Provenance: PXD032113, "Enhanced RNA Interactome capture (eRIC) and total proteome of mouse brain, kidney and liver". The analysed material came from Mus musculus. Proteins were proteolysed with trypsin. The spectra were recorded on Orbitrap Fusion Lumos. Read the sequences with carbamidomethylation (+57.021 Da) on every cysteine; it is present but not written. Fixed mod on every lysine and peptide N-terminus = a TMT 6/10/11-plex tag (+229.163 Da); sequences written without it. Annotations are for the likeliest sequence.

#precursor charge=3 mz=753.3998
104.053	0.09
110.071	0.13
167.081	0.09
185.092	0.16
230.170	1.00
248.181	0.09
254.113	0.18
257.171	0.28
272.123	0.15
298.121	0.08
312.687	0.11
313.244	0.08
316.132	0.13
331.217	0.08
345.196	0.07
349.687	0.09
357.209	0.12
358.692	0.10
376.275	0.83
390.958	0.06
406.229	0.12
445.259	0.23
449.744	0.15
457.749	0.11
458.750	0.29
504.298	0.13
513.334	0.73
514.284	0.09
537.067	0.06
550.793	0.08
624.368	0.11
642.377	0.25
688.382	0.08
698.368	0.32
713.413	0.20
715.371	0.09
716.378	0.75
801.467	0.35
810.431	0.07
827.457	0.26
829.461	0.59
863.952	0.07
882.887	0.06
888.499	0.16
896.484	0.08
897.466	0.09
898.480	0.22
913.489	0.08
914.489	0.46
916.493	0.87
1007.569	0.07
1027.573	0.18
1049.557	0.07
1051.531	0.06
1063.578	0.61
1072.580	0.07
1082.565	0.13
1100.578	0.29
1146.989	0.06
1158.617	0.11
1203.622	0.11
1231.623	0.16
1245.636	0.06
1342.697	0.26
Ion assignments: 376.275 y1 +K, 513.334 y2 +H, 257.171 y2(2+), 642.377 y3 +E, 713.413 y4 +A, 357.209 y4(2+), 827.457 y5 +N, 914.489 y6 +S, 457.749 y6(2+), 1027.573 y7 +L, 514.284 y7(2+), 1158.617 y8 +M, 1245.636 y9 +S, 1342.697 y10 +P, 715.371 y11(2+) +S, 863.952 y14(2+) +PSI, 331.217 b1 +T, 445.259 b2 +N, 716.378 b5 +SPS, 829.461 b6 +I, 916.493 b7 +S, 1100.578 b9 +PS, 1231.623 b10 +M, 624.368 y3-18, 312.687 y3-18(2+), 810.431 y5-17, 896.484 y6-18, 897.466 y6-17, 698.368 b5-18, 898.480 b7-18, 1082.565 b9-18, 504.298 a3, 688.382 a5, 801.467 a6, 888.499 a7, 1072.580 a9, 1203.622 a10, 167.081 int SP-18, 185.092 int SP, 254.113 int SPS-18, 272.123 int SPS, 298.121 int PSM-18, 316.132 int PSM, 104.053 imm. M, 110.071 imm. H, 230.170 tag ion
Likeliest peptide: TNSPSISPSMLSNAEHK
Match probability: 0.99
Lower-ranked matches: none in contention
Modified residues: only the fixed ones
Elemental formula: C90[13C]8H162N24[15N]2O32S
Monoisotopic mass: 2257.1778 Da
Cleavages seen: 15 of 16
From protein: Ataxin-2 (Atxn2, O70305)
Precursor neutral mass: 2257.178 Da